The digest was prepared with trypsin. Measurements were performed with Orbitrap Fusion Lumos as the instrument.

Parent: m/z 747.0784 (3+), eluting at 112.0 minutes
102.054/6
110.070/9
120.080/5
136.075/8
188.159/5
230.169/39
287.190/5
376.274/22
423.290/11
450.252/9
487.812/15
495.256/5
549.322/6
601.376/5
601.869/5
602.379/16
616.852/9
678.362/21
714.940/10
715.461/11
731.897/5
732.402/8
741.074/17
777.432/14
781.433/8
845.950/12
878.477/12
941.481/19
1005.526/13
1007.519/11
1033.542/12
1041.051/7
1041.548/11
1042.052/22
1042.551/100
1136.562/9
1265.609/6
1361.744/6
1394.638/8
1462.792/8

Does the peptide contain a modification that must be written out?
Reportable modification: yes; a TMT 6/10/11-plex tag on the N-terminus and a TMT 6/10/11-plex tag on K15.

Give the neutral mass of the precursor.
From (m/z − 1.00728) × 3 we get 2238.213 Da.

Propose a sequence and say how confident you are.
[+229.1629]-GYVEVTEEEELLSRK[+229.1629]
How sure: 99%

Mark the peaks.
y1 at 376.274, y5^2+ at 423.290, y6^2+ at 487.812, y8^2+ at 616.852, y9 at 1361.744, y10 at 1462.792, y10^2+ at 731.897, y11^2+ at 781.433, y12^2+ at 845.950, b1 at 287.190, b2 at 450.252, b3 at 549.322, b4 at 678.362, b5 at 777.432, b6 at 878.477, b7 at 1007.519, b8 at 1136.562, b9 at 1265.609, b10 at 1394.638, y3-NH3 at 602.379, y4-NH3 at 715.461, p-H2O^3+ at 741.074, immonium E at 102.054, immonium Y at 136.075, intact tag at 230.169, y10^2+ 13C at 732.402

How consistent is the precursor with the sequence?
Theoretical m/z 747.0789; mass error -0.7 ppm.

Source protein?
Carboxylic ester hydrolase (CES2, A0ABI7W7D5), residues 489 to 503.

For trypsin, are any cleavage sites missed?
1, after R14.